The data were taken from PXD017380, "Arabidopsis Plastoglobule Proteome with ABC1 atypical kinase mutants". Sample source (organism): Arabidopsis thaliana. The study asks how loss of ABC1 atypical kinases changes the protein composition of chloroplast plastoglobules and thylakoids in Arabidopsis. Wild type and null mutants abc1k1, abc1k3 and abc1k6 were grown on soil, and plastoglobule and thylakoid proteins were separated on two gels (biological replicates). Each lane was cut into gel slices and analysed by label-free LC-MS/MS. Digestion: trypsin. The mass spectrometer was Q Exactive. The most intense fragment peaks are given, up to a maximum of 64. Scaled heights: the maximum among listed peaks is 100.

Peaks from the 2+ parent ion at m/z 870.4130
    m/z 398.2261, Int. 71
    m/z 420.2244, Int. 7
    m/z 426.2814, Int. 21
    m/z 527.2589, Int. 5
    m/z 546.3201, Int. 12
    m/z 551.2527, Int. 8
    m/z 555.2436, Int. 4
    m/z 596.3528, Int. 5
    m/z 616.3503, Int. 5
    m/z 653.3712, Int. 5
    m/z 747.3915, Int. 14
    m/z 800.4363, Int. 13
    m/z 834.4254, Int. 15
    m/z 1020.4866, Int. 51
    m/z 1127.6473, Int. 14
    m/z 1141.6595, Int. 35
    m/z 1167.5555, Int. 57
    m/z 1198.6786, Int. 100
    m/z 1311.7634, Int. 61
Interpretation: ELSGWFGESPVMSWK (confidence 90%)
Mods: none; Precursor mass error: +5.1 ppm; Bonds covered: 5 of 14; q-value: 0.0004; From protein: FAD/NAD(P)-binding oxidoreductase family protein (F11F8_15, Q9SF45)
Annotation: 420.2244 = y3; 747.3915 = y6; 834.4254 = y7; 1020.4866 = y9; 1167.5555 = y10